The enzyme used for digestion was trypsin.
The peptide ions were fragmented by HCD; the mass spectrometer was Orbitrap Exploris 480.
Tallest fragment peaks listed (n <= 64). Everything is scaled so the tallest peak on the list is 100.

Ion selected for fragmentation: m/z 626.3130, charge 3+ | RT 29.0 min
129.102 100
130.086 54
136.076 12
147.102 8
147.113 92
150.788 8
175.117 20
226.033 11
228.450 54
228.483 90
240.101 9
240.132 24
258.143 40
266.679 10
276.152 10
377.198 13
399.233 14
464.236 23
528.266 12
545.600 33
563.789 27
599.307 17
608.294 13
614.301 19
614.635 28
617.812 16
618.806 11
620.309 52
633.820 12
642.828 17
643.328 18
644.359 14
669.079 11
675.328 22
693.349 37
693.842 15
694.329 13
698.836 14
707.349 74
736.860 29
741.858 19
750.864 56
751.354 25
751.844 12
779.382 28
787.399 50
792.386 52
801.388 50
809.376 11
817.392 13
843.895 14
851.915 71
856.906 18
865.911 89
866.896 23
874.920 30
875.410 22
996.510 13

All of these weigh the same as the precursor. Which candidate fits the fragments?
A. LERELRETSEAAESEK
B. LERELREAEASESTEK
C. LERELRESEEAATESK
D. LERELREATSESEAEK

Best fit: B
The counts of b and y ions that match are 7 for A, 14 for B, 6 for C and 6 for D.

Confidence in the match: 0.99
Ions assigned:
y1 147.113
y2 276.152
y3 377.198
y4 464.236
y7 751.354
y12++ 675.328
y14+++ 545.600
b3 399.233
b9++ 563.789
b10++ 599.307
b11++ 642.828
b12++ 707.349
b13++ 750.864
b14++ 801.388
b15++ 865.911
y1-H2O 129.102
y1-NH3 130.086
y2-H2O 258.143
y14-NH3++ 809.376
b11-H2O++ 633.820
b12-NH3++ 698.836
b13-H2O++ 741.858
b14-H2O++ 792.386
b15-H2O++ 856.906
parent-H2O+++ 620.309
b11++ 13C 643.328